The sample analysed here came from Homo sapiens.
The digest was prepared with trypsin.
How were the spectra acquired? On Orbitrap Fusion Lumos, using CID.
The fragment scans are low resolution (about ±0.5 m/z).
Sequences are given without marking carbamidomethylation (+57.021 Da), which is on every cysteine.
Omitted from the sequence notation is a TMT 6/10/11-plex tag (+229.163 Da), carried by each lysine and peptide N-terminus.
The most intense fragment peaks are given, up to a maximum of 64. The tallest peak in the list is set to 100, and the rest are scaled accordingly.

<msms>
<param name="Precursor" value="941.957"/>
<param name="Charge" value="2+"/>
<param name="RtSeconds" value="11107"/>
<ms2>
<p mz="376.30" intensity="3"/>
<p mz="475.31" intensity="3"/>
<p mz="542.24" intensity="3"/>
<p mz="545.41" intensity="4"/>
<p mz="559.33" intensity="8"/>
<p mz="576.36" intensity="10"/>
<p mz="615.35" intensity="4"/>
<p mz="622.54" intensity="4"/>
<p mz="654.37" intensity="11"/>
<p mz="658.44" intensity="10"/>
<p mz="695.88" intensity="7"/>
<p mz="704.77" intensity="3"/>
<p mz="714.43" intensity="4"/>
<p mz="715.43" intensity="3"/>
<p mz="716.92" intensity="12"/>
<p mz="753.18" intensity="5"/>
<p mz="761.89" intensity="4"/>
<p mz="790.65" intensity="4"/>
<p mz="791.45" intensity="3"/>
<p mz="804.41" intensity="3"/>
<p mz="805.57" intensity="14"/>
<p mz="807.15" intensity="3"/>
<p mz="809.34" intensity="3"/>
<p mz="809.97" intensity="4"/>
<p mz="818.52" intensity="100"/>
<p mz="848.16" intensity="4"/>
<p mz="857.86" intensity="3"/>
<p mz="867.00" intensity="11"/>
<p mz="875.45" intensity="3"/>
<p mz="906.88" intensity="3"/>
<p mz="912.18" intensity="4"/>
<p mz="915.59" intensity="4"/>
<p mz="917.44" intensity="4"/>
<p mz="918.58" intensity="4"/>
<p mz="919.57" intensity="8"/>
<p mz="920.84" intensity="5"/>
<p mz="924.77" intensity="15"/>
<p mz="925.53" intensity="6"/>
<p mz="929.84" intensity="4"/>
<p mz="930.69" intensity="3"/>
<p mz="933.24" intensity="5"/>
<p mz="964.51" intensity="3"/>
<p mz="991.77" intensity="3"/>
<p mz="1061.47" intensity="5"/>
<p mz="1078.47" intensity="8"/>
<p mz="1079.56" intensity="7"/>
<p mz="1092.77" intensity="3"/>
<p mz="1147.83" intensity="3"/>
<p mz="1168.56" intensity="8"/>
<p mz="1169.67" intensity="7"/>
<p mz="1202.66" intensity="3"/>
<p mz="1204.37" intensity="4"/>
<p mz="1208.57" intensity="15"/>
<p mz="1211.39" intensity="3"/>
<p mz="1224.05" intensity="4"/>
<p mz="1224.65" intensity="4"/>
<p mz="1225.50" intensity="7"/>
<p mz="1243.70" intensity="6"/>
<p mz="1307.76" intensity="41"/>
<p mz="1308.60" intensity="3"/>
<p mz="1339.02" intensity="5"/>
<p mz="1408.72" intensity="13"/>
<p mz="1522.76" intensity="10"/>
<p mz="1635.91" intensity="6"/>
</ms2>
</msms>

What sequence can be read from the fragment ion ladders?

The 2+ precursor ion, m/z 941.957, has neutral mass 1881.899 Da.

y ladder (C-terminus first), start = water + proton (19.018):
y(n) 475.31: +456.29 = possibly K(+229.16) + V
y(n) 576.36: +101.05 = T
y(n) 804.41: +228.05 = possibly D + L/I, or E + V, or M + P, or N + N
y(n) 964.51: +160.10 = C(+57.02)
y(n) 1078.47: +113.96 = N
y(n) 1225.50: +147.03 = F
Going from the last y ion to the whole peptide (MH+): 657.41 = possibly A + K(+229.16), after taking off the terminal +229.16

b-ion series, N-terminus onward, starting at 1.007 (a proton):
b(n) 545.41: +544.40 = possibly E + W, after taking off the terminal +229.16
b(n) 658.44: +113.03 = L/I
b(n) 805.57: +147.13 = F
b(n) 919.57: +114.00 = N
b(n) 1079.56: +159.99 = C(+57.02)
b(n) 1208.57: +129.01 = E
b(n) 1307.76: +99.19 = V
b(n) 1408.72: +100.96 = T
b(n) 1522.76: +114.04 = N
b(n) 1635.91: +113.15 = L/I
Delta (MH+ - H2O - last b): 228.99 = possibly D + N, or Q + T

These steps get as far as [544.40]LFNCEVTNL[228.99], leaving the gaps open. Any L could be I.

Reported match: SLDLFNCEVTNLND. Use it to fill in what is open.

- (tmt)-SLD: calculated 544.306, observed 544.40
- ND: calculated 229.070, observed 228.99
Whole peptide: calculated 1881.898 Da, measured 1881.899.

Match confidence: almost certain, 99%
Marked peaks: {"475.31": "y4", "576.36": "y5", "804.41": "y7", "964.51": "y8", "1078.47": "y9", "1225.50": "y10", "545.41": "b3", "658.44": "b4", "805.57": "b5", "919.57": "b6", "1079.56": "b7", "1208.57": "b8", "1307.76": "b9", "1408.72": "b10", "1522.76": "b11", "1635.91": "b12", "559.33": "y5-NH3", "1308.60": "b9 iso1"}